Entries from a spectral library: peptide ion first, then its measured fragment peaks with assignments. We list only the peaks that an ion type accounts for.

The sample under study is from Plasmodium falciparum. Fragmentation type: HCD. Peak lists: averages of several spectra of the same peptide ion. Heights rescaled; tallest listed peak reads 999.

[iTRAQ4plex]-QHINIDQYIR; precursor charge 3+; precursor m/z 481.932
110.072 : 517 Imm-H
136.076 : 433 Imm-Y
145.109 : 342 intact tag
158.092 : 119 y1-NH3
175.119 : 642 y1
200.140 : 131 internal-IN-CO
201.124 : 60 internal-ID-CO
205.618 : 189 b2^2
223.156 : 43 internal-HI-CO
228.135 : 111 internal-IN
229.119 : 58 internal-ID
244.093 : 145 internal-DQ
245.173 : 42 a1
251.150 : 36 internal-HI
262.160 : 157 b3^2
271.178 : 180 y2-NH3
273.168 : 266 b1
288.204 : 401 y2
319.182 : 565 b4^2
365.194 : 92 internal-HIN
382.233 : 153 a2
407.158 : 92 internal-DQY
410.228 : 999 b2
424.724 : 42 b6-NH3^2
433.236 : 75 b6^2
434.240 : 76 y3-NH3
451.267 : 290 y3
495.317 : 42 a3
523.313 : 157 b3
561.316 : 83 y4-H2O
562.298 : 259 y4-NH3
579.326 : 686 y4
637.354 : 206 b4
676.343 : 32 y5-H2O
677.328 : 51 y5-NH3
694.353 : 624 y5
807.436 : 186 y6
904.456 : 58 y7-NH3
921.481 : 187 y7
Estimated confidence: 0.99

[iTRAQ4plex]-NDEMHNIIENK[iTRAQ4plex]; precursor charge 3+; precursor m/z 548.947
110.071 : 85 Imm-H
145.109 : 123 intact tag
252.109 : 84 internal-HN
259.152 : 51 b1
269.107 : 46 internal-MH
291.215 : 382 y1
374.179 : 473 b2
383.149 : 43 internal-MHN
386.164 : 358 b5^2
387.246 : 31 y2-H2O
388.231 : 281 y2-NH3
405.258 : 622 y2
434.179 : 30 b6-H2O^2
443.185 : 932 b6^2
475.227 : 54 a3
499.728 : 175 b7^2
503.222 : 610 b3
506.289 : 37 y7^2
516.290 : 453 y3-H2O
534.300 : 705 y3
543.269 : 115 prec-NH3^3
556.271 : 23 b8^2
606.267 : 161 a4
630.353 : 41 y4-NH3
634.262 : 999 b4
647.384 : 999 y4
743.326 : 67 a5
760.468 : 158 y5
771.321 : 141 b5
857.487 : 25 y6-NH3
874.510 : 113 y6
885.363 : 48 b6
Estimated confidence: 0.99

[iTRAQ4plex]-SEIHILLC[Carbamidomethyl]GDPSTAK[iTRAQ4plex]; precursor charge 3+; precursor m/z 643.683
110.072 : 632 Imm-H
145.109 : 170 intact tag
167.082 : 34 internal-PS-H2O
185.093 : 49 internal-PS
218.060 : 50 internal-C[Carbamidomethyl]G
232.141 : 40 b1
251.151 : 39 internal-IH
274.123 : 41 internal-LC[Carbamidomethyl]
291.216 : 664 y1
306.168 : 979 b4^2
333.087 : 172 internal-C[Carbamidomethyl]GD
333.190 : 25 a2
361.185 : 363 b2
362.253 : 304 y2
362.710 : 420 b5^2
419.252 : 152 b6^2
445.291 : 32 y3-H2O
446.172 : 36 internal-LC[Carbamidomethyl]GD
446.274 : 94 a3
456.259 : 12 b3-H2O
463.302 : 241 y3
474.270 : 638 b3
475.795 : 35 b7^2
532.323 : 35 y4-H2O
550.334 : 244 y4
583.335 : 245 a4
611.329 : 857 b4
629.375 : 61 y5-H2O
647.387 : 999 y5
724.414 : 163 b5
762.412 : 29 y6
819.435 : 75 y7
837.498 : 71 b6
979.468 : 63 y8
1092.550 : 24 y9
Estimated confidence: 0.99

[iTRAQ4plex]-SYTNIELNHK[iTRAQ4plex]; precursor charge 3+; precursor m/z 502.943
110.071 : 78 Imm-H
136.076 : 75 Imm-Y
145.109 : 238 intact tag
232.141 : 37 b1
273.204 : 18 y1-H2O
274.188 : 47 y1-NH3
291.215 : 999 y1
383.721 : 20 y5-H2O^2
395.204 : 27 b2
410.263 : 67 y2-H2O
428.274 : 313 y2
478.242 : 169 b3-H2O
496.938 : 51 prec-H2O^3
497.267 : 168 prec-NH3^3
525.289 : 132 y3-NH3
542.317 : 246 y3
556.812 : 20 y8^2
582.299 : 68 a4
592.285 : 155 b4-H2O
610.295 : 781 b4
638.378 : 78 y4-NH3
655.401 : 183 y4
695.387 : 51 a5
723.380 : 236 b5
766.431 : 38 y5-H2O
767.420 : 43 y5-NH3
784.444 : 85 y5
852.422 : 181 b6
Estimated confidence: 0.99